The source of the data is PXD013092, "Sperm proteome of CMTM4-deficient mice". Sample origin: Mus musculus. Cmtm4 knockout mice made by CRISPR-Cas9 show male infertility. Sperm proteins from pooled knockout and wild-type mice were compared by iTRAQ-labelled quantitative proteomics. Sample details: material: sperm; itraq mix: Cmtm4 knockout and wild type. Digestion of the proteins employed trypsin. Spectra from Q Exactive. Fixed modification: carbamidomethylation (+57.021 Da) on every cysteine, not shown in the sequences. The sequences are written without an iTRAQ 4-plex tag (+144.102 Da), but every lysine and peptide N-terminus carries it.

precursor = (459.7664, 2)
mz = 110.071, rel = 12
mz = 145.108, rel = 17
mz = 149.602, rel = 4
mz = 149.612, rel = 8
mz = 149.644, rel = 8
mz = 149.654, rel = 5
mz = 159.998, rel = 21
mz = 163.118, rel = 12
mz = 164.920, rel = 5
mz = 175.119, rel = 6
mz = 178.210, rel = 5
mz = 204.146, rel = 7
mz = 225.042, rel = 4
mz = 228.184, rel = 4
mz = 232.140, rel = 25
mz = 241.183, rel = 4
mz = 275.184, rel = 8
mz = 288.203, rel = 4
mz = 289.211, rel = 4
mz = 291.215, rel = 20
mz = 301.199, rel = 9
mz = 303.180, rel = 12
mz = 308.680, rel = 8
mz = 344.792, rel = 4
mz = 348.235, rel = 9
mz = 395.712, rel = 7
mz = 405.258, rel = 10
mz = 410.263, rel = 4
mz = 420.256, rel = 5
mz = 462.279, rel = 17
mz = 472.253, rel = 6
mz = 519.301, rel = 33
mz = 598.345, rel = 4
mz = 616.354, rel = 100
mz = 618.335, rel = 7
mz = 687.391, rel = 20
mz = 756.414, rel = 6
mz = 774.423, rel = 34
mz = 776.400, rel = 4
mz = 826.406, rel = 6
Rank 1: SAPGGGGK (99%)
Modified residues: only the fixed ones | Calculated mass: 917.5174 Da | Error: +0.9 ppm | Explained intensity: 59% | Bond coverage: 7 of 7 | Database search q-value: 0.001 | Residues the ladder does not order: none
Identified fragments:
145.108  cleaved tag
204.146  a1
232.140  b1
275.184  a2
291.215  y1
303.180  b2
308.680  y6(2+)
348.235  y2
405.258  y3
462.279  y4
519.301  y5
616.354  y6
687.391  y7